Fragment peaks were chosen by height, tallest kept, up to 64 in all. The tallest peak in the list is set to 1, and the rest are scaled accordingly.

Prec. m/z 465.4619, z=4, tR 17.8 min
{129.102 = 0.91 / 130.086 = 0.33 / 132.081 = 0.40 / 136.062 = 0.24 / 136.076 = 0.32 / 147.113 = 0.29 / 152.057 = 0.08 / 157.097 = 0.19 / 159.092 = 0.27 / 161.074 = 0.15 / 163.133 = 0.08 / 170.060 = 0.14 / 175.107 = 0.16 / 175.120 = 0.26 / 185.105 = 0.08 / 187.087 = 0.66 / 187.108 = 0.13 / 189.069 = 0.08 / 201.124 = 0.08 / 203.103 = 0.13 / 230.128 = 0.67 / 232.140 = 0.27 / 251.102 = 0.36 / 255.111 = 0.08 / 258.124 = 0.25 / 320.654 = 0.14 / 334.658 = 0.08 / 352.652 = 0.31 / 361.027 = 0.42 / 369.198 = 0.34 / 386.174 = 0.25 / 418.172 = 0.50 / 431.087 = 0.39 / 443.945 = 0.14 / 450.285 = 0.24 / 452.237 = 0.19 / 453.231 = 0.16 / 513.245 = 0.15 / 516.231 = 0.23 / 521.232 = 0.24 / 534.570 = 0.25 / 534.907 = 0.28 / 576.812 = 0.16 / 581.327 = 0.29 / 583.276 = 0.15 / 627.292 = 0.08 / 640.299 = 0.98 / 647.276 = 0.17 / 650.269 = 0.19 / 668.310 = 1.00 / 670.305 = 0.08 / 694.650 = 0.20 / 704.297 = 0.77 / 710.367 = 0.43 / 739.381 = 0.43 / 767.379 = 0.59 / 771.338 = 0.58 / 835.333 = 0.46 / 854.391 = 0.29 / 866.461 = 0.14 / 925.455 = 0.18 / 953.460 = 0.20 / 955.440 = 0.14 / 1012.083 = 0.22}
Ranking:
1) AWDRPAGGGGVMGMM[Oxidation]HGR (prob. 0.80)
2) AWDRPAGGGGVMGM[Oxidation]MHGR (prob. 0.05)
Protein match: Oxygen-dependent coproporphyrinogen-III oxidase (hemF, B8GZX1) | Organism: Caulobacter vibrioides
What each peak is for the leading candidate: imm W (159.092) | y1 (175.120) | y3²⁺ (185.105) | a2 (230.128) | y2 (232.140) | b2 (258.124) | y6-CH4SO²⁺ (320.654) | y6²⁺ (352.652) | y3 (369.198) | y7-CH4SO²⁺ (386.174) | y7²⁺ (418.172) | y4-CH4SO (452.237) | y4 (516.231) | y16³⁺ (534.570) | y16³⁺ M+1 (534.907) | y5-CH4SO (583.276) | y6-CH4SO (640.299) | y5 (647.276) | y6 (704.297) | y7-CH4SO (771.338) | y7 (835.333)

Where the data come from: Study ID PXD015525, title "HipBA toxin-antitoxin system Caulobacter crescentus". Derived from Caulobacter vibrioides NA1000. Sample conditions: strain: NA1000; material: cells; genotype: wild type; time: exponential phase; medium: PYE; extract: SCX fraction, IMAC phosphopeptide enrichment. Proteolytic enzyme: trypsin. These are HCD spectra acquired on Q Exactive.